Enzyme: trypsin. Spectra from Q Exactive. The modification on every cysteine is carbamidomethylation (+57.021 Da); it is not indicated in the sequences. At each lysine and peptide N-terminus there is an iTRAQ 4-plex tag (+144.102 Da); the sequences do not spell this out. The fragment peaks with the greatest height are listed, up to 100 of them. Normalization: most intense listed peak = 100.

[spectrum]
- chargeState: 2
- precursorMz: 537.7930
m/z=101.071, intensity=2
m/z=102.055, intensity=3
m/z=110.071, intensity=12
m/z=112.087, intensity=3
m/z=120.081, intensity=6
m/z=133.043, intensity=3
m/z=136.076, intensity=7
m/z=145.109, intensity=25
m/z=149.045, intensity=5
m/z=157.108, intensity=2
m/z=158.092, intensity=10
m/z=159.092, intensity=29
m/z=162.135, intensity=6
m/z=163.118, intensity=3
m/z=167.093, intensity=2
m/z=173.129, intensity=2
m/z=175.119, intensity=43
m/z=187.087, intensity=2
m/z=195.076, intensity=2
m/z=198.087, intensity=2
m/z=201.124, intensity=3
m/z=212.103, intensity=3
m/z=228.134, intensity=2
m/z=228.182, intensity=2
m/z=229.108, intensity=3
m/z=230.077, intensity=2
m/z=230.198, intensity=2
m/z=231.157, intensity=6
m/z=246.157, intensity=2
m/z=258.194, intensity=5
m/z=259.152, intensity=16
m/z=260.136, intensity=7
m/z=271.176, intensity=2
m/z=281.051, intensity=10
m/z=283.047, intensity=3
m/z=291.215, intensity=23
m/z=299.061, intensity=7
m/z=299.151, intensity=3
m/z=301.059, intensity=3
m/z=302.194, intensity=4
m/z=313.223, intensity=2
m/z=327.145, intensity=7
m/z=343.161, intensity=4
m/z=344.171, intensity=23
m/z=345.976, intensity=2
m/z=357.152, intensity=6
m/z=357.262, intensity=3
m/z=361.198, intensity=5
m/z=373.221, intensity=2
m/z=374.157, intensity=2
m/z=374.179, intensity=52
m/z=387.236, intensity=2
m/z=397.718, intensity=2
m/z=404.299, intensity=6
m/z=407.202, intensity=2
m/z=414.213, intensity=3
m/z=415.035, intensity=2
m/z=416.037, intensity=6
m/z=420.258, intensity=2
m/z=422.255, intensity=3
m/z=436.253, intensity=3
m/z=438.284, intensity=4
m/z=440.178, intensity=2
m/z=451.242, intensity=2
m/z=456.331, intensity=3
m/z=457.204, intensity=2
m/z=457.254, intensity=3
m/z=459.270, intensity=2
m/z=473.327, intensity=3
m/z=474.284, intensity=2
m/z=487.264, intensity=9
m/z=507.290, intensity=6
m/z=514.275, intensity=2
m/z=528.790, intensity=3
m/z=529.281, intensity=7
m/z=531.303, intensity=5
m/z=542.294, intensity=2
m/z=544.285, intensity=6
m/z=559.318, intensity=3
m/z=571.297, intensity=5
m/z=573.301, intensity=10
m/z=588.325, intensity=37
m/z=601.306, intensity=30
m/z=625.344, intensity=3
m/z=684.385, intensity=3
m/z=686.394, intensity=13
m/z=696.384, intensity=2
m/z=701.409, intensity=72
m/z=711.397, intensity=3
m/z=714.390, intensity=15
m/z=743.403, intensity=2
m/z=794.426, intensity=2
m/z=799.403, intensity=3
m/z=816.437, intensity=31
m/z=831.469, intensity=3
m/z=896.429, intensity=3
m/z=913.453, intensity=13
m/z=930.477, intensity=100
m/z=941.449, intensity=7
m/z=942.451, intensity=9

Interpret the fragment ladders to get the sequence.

Neutral precursor mass: 1073.571 Da, from m/z 537.7930 at charge 2+.

The y ions, taken from the C-terminus, build up from water plus a proton (19.018):
y1 175.119: +156.101 = R
y2 361.198: +186.079 = W
y3 474.284: +113.086 = L/I
y4 531.303: +57.019 = G
y5 588.325: +57.022 = G
y6 701.409: +113.084 = L/I
y7 816.437: +115.028 = D
From the end of the y ladder to the whole peptide (MH+): 258.14 = N with the terminal +144.10

Take a proton (1.007) as the start and read the b series from the N-terminus:
b1 259.152: +258.145 = N with the terminal +144.10
b2 374.179: +115.027 = D
b3 487.264: +113.085 = L/I
b4 544.285: +57.021 = G
b5 601.306: +57.021 = G
b6 714.390: +113.084 = L/I
MH+ less water exceeds the last b ion by 342.18, corresponding to a gap that could be R + W

Matched to NDIGGLWR, 1073.574 Da calc. Note that the steps do not separate L from I.

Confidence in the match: near certain
What each peak is: [(175.12, "y1"), (361.20, "y2"), (474.28, "y3"), (531.30, "y4"), (588.33, "y5"), (701.41, "y6"), (816.44, "y7"), (259.15, "b1"), (374.18, "b2"), (487.26, "b3"), (544.29, "b4"), (601.31, "b5"), (714.39, "b6"), (157.11, "y1-H2O"), (158.09, "y1-NH3"), (344.17, "y2-NH3"), (457.25, "y3-NH3"), (514.28, "y4-NH3"), (571.30, "y5-NH3"), (684.39, "y6-NH3"), (799.40, "y7-NH3"), (357.15, "b2-NH3"), (696.38, "b6-H2O"), (231.16, "a1"), (459.27, "a3"), (686.39, "a6"), (528.79, "parent-H2O++"), (529.28, "parent-NH3++"), (228.13, "int(IGG)"), (343.16, "int(DIGG)"), (414.21, "int(GGLW)"), (112.09, "R-NH3 immonium"), (159.09, "W immonium"), (145.11, "intact tag")]